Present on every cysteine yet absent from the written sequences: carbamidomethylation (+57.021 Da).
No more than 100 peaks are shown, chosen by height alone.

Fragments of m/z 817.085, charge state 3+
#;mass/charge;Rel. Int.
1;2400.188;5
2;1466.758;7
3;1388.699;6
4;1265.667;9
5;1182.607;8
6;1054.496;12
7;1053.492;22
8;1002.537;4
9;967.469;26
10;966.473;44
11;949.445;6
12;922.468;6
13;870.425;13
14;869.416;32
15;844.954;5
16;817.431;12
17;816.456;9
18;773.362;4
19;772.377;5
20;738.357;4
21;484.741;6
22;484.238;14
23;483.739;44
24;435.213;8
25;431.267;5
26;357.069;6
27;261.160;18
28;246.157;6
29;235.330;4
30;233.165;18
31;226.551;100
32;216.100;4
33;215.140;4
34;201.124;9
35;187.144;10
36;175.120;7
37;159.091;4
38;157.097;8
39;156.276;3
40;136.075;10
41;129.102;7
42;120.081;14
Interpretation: IFVAIGTHDLDTLSPPFSYEAR [probable, 90%]
Modified residues: none
Intensity explained: 63%
From protein: Phenylalanine--tRNA ligase beta subunit (FOMPIDRAFT_1026498, S8DIW7)
Annotated peaks:
ion	m/z
imm F	120.081
imm Y	136.075
y1	175.120
int TL-CO	187.144
int LS	201.124
int TL	215.140
a2	233.165
y2	246.157
b2	261.160
b4	431.267
y7 2+	435.213
y8 2+	483.739
y8 2+ isotope	484.238
y8 2+ 2nd isotope	484.741
y7	869.416
y7 isotope	870.425
y8-NH3	949.445
y8	966.473
y8 isotope	967.469
y9	1053.492
y9 isotope	1054.496
b11	1182.607
b12-H2O	1265.667

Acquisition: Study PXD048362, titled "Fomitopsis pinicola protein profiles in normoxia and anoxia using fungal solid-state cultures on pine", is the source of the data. In terms of species, the sample is from Fomitopsis pinicola. Proteins were subjected to digestion with trypsin. Acquisition instrument: Orbitrap Exploris 480.